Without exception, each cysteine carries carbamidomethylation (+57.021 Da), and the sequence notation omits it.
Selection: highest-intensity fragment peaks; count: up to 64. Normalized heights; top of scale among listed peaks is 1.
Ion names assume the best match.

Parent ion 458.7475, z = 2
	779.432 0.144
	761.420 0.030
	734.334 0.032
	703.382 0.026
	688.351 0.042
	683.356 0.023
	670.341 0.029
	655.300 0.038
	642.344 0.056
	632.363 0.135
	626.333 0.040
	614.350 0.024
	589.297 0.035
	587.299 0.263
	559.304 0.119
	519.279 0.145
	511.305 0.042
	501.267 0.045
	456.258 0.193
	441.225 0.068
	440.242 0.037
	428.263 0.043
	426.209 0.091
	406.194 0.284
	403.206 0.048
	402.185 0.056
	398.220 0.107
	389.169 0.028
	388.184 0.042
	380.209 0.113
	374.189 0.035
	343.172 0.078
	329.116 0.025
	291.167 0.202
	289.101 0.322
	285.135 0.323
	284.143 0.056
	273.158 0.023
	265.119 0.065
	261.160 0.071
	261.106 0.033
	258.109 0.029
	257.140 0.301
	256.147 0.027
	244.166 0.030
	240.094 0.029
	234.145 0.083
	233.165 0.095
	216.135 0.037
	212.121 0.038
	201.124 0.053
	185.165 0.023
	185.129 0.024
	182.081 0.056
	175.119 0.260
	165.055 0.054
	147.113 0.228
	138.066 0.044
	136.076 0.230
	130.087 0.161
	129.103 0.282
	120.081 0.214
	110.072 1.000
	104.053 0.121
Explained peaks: 147.113 -> y1 +K; 234.145 -> y2 +S; 291.167 -> y3 +G; 406.194 -> y4 +N(+0.98); 519.279 -> y5 +L; 632.363 -> y6 +I; 779.432 -> y7 +F; 285.135 -> b2 +HF; 398.220 -> b3 +I; 511.305 -> b4 +L; 626.333 -> b5 +N(+0.98); 683.356 -> b6 +G; 129.103 -> y1-18; 130.087 -> y1-17; 216.135 -> y2-18; 273.158 -> y3-18; 388.184 -> y4-18; 389.169 -> y4-17; 501.267 -> y5-18; 614.350 -> y6-18; 761.420 -> y7-18; 380.209 -> b3-18; 257.140 -> a2; 233.165 -> internal FI-28; 261.160 -> internal FI; 110.072 -> immonium H; 120.081 -> immonium F
Top hit: HFILN(+0.98)GSK
Certainty: 99%
Modifications: deamidation on N5 | Error: -1.1 ppm | Matched intensity: 60% | Backbone bonds with an ion: 7 of 7 | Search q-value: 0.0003 | Source protein: Very long-chain specific acyl-CoA dehydrogenase, mitochondrial (A0A8R2LU12) | Residues: 213-220 | Observed mass: 915.480 Da | Order taken from the database: none

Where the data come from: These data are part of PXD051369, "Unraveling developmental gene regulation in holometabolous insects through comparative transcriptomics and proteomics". The specimen is from Bombyx mori. Sample conditions: material: whole animal; time: pupa, day 3 post-pupation; stage: pupa. Proteolysis was carried out with trypsin. The instrument in this experiment was Orbitrap Exploris 480; ions were fragmented by HCD.